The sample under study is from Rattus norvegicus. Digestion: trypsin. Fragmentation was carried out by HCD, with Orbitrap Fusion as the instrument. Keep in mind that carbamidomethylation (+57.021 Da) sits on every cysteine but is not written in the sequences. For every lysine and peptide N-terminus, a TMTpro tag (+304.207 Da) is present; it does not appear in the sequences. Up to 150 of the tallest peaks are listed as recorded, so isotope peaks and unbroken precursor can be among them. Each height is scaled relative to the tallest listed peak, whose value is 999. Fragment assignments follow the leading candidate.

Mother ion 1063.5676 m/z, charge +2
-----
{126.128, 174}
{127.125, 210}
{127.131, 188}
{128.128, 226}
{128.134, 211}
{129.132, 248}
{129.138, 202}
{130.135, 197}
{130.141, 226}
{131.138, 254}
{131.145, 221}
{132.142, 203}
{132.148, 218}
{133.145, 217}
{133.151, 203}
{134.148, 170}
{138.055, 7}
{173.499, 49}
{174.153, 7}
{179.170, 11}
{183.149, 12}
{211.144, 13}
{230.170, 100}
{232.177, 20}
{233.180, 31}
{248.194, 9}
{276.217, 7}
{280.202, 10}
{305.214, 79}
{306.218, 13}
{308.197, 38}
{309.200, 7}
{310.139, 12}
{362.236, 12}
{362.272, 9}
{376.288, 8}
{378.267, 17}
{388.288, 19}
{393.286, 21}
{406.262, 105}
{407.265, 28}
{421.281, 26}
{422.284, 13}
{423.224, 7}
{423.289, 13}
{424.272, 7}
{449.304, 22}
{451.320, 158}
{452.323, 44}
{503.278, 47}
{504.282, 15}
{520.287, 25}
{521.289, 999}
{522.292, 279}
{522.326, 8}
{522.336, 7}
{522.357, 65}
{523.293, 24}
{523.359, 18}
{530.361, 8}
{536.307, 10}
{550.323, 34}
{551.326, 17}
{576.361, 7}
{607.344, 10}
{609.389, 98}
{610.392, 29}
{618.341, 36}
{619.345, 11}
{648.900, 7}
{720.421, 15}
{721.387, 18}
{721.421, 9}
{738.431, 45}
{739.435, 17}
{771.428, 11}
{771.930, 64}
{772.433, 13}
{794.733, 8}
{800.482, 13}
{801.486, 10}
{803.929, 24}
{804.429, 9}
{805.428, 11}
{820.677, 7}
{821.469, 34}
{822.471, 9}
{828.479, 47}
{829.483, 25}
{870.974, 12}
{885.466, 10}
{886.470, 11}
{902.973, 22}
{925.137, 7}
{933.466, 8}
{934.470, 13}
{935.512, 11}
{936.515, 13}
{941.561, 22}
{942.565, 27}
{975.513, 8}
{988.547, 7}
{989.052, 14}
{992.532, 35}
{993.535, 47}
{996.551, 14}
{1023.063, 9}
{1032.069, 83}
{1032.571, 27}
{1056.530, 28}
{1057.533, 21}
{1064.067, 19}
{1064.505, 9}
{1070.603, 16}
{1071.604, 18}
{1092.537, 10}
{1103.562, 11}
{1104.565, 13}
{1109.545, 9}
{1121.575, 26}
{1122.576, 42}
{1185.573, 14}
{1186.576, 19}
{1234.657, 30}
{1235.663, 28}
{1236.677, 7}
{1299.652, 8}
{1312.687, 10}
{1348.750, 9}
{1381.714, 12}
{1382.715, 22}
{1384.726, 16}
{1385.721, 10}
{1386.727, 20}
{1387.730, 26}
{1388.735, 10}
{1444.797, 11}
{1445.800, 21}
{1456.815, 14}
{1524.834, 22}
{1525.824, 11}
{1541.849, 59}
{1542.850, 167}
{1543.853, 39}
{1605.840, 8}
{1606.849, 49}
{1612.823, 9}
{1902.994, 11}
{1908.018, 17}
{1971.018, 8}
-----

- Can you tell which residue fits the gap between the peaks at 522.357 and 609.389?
  Subtraction gives 87.032, which matches the residue mass of serine (S) (87.032).

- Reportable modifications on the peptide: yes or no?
  Affirmative: oxidation on M10.

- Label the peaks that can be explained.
  451.320: y1 +K
522.357: y2 +A
609.389: y3 +S
738.431: y4 +E
885.466: y5 +M(ox)
1056.530: y7 +GN
1185.573: y8 +E
1605.840: y12
406.262: b1 +T
521.289: b2 +D
618.341: b3 +P
828.479: b5 +PI
941.561: b6 +I
1070.603: b7 +E
720.421: y4-H2O
821.469: y5-CH4SO
935.512: y6-CH4SO
992.532: y7-CH4SO
1121.575: y8-CH4SO
1234.657: y9-CH4SO
1444.797: y11-CH4SO
1541.849: y12-CH4SO
503.278: b2-H2O
378.267: a1
800.482: a5
183.149: int. PI-CO
211.144: int. PI
308.197: int. PPI
310.139: int. DPP
421.281: int. PPII
423.224: int. DPPI
550.323: int. PPIIE
607.344: int. PPIIEG
305.214: intact tag
126.128: reporter ion
127.125: reporter ion
127.131: reporter ion
128.128: reporter ion
128.134: reporter ion
129.132: reporter ion
129.138: reporter ion
130.135: reporter ion
130.141: reporter ion
131.138: reporter ion
131.145: reporter ion
132.142: reporter ion
132.148: reporter ion
133.145: reporter ion
133.151: reporter ion
134.148: reporter ion
306.218: intact tag 13C
309.200: int. PPI 13C
407.265: b1 13C
422.284: int. PPII 13C
452.323: y1 13C
504.282: b2-H2O 13C
522.292: b2 13C
523.359: y2 13C
551.326: int. PPIIE 13C
610.392: y3 13C
619.345: b3 13C
721.421: y4-H2O 13C
739.435: y4 13C
801.486: a5 13C
822.471: y5-CH4SO 13C
829.483: b5 13C
886.470: y5 13C
936.515: y6-CH4SO 13C
1057.533: y7 13C
1071.604: b7 13C
1186.576: y8 13C
1235.663: y9-CH4SO 13C
1236.677: y9-CH4SO 13C2

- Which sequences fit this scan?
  {"TDPPIIEGNM(ox)ESAK": "very strong"}

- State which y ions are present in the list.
  y1, y2, y3, y4, y5, y7, y8 and y12.

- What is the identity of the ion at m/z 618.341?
  m/z 618.341 is due to b3, that is, the first 3 residues (TDP), charge 1+.